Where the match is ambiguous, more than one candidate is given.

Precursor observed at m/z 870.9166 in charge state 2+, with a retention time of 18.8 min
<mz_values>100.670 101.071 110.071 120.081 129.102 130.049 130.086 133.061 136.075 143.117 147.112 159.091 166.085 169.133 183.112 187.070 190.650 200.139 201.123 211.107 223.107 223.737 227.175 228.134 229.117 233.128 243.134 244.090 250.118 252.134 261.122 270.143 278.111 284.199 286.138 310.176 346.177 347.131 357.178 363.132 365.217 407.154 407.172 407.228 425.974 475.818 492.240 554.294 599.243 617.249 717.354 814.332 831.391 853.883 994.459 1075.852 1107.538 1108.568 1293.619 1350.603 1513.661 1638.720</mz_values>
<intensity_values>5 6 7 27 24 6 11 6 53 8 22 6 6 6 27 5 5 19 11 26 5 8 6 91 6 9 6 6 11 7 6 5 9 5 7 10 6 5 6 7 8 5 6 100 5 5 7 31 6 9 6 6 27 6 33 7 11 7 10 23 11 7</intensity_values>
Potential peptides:
* LNYGGELYNYFPYK, 0.99
Mods: none | Elemental formula: C85H113N17O23 | Calculated mass: 1739.8195 Da | Precursor mass error: -0.5 ppm | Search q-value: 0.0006 | Residues the ladder does not order: L1-N2, G5-E6
Assignments: 407.23 y3; 228.13 b2; 136.08 imm. Y; 994.46 y7; 554.29 y4; 831.39 y6; 120.08 imm. F; 211.11 b2-NH3; 129.10 y1-H2O; 1350.60 y11; 147.11 y1; 200.14 a2; 130.09 y1-NH3; 250.12 internal NY-CO; 1513.66 y12; 1107.54 y8; 1293.62 y10; 310.18 y2; 278.11 internal NY; 233.13 internal PY-CO; 617.25 b6-NH3; 261.12 internal PY; 717.35 y5; 243.13 internal EL; 244.09 internal GGE; 187.07 internal GE; 407.15 internal YGGE

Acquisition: Species listed for the study: Dictyostelium discoideum and Salmonella enterica subsp. enterica serovar Typhimurium str. 14028S. Sample details: fraction: gel slice 2. Digestion: trypsin. Tandem mass spectra were obtained on Q Exactive by means of HCD fragmentation.